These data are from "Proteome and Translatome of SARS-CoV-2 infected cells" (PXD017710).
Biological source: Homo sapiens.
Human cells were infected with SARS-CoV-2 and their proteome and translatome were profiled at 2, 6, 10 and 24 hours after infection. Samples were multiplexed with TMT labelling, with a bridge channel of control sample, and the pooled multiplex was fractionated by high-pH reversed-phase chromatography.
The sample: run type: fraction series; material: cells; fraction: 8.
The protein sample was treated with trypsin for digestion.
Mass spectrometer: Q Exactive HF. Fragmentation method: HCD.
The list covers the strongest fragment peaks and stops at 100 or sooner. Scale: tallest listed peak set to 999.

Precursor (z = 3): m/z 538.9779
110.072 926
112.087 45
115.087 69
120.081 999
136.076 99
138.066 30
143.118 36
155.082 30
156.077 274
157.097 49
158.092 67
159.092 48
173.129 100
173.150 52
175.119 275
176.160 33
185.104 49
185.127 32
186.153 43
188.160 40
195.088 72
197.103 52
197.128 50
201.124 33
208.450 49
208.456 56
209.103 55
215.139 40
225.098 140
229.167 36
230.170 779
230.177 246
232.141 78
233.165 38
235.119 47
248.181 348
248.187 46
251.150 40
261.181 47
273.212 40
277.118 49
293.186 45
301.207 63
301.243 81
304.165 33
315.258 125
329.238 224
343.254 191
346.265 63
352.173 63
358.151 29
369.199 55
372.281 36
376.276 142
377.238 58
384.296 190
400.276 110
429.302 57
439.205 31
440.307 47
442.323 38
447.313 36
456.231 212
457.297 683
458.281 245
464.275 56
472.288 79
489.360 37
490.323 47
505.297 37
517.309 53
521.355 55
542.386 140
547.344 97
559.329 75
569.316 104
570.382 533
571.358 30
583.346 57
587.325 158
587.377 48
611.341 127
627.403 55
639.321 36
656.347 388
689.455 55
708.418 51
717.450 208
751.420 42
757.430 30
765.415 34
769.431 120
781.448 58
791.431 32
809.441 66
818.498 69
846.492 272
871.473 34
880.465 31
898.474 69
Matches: {"(+229.16)-VQLFEISLSHGR": "99%"}
Calculated mass: 1613.9092 Da; Error: +1.6 ppm; Explained intensity: 60%; Bonds covered: 11 of 11; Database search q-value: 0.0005; Protein: Arrestin domain-containing protein 1 (ARRDC1, Q8N5I2); Precursor neutral mass: 1613.912 Da; Residues whose order the peaks leave open: none
Marked peaks: 110.07 imm(H), 112.09 imm(R-NH3), 120.08 imm(F), 158.09 y1-NH3, 173.13 internal IS-CO, 175.12 y1, 185.10 y3++, 195.09 internal HG, 197.10 internal SH-CO, 201.12 internal IS, 225.10 internal SH, 230.17 intact tag, 232.14 y2, 277.12 internal FE, 301.24 a1, 329.24 b1, 352.17 y3-NH3, 369.20 y3, 429.30 a2, 439.21 y4-NH3, 456.23 y4, 457.30 b2, 542.39 a3, 569.32 y5, 570.38 b3, 639.32 y6-NH3, 656.35 y6, 689.46 a4, 717.45 b4, 751.42 y7-H2O, 769.43 y7, 818.50 a5, 846.49 b5, 880.47 y8-H2O, 898.47 y8